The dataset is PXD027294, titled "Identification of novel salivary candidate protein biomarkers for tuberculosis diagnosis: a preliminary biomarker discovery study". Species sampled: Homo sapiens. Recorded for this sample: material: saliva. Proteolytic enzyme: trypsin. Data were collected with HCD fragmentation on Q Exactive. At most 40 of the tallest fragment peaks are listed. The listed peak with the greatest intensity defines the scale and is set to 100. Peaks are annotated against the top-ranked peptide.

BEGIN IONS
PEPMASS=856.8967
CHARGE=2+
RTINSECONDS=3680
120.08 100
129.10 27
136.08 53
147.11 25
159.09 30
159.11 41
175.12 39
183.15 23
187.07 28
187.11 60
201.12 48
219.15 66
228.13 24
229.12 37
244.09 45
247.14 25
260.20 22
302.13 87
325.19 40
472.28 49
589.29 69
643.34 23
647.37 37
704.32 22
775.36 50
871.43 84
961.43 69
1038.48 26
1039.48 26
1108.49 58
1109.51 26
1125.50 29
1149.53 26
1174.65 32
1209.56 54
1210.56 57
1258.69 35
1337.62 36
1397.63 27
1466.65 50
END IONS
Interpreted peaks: [(129.10, "y1-H2O"), (136.08, "immonium Y"), (147.11, "y1"), (159.11, "a2"), (187.11, "b2"), (302.13, "b3"), (325.19, "internal NPL"), (472.28, "y4"), (643.34, "y6"), (871.43, "y8"), (1149.53, "y10")]
Candidate sequences:
  SVDVYYDPMGNPLDK - 99%
Mods: none
Formula: C76H113N17O26S
Monoisotopic mass: 1711.7763 Da
Explained intensity: 30%
Measured neutral mass: 1711.779 Da
Cleavage: one end was not made by the enzyme